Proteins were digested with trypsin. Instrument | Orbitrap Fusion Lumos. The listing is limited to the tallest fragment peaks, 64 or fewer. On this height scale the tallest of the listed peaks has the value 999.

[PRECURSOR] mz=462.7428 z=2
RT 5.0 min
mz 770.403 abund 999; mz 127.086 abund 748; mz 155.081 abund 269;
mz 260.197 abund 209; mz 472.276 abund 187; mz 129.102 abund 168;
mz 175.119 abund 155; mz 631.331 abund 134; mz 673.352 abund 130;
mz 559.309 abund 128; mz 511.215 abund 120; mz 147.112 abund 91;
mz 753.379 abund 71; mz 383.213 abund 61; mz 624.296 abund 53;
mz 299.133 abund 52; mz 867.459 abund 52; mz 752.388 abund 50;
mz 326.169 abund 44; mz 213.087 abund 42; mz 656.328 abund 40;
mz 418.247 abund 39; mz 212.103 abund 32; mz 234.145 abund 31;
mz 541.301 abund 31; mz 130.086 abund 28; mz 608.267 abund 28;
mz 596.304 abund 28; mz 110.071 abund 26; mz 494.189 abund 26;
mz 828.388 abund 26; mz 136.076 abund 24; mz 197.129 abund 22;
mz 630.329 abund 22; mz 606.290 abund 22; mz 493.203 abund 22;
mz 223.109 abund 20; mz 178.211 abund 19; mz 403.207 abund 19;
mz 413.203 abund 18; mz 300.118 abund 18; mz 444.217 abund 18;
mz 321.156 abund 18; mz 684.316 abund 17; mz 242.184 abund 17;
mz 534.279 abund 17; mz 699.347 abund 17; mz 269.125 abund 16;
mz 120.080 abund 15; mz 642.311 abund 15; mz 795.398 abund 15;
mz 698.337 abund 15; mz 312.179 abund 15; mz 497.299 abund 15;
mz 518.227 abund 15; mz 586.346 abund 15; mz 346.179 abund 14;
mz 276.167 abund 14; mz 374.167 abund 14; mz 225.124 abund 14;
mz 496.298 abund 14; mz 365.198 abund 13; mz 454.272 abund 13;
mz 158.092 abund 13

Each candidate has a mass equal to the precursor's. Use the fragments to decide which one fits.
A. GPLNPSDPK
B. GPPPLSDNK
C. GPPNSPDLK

Candidate C, GPPNSPDLK. Matching the b and y ions to the spectrum gives 4 for A, 5 for B and 8 for C.

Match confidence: high
Marked peaks:
770.403 y7
127.086 a2
155.081 b2
260.197 y2
472.276 y4
129.102 y1-H2O
673.352 y6
559.309 y5
511.215 PNSPD internal
147.112 y1
753.379 y7-NH3
624.296 PNSPDL internal
299.133 PNS internal
867.459 y8
752.388 y7-H2O
326.169 PDL internal
213.087 PD internal
656.328 y6-NH3
212.103 PN internal
541.301 y5-H2O
130.086 y1-NH3
608.267 PPNSPD internal
413.203 SPDL internal
300.118 SPD internal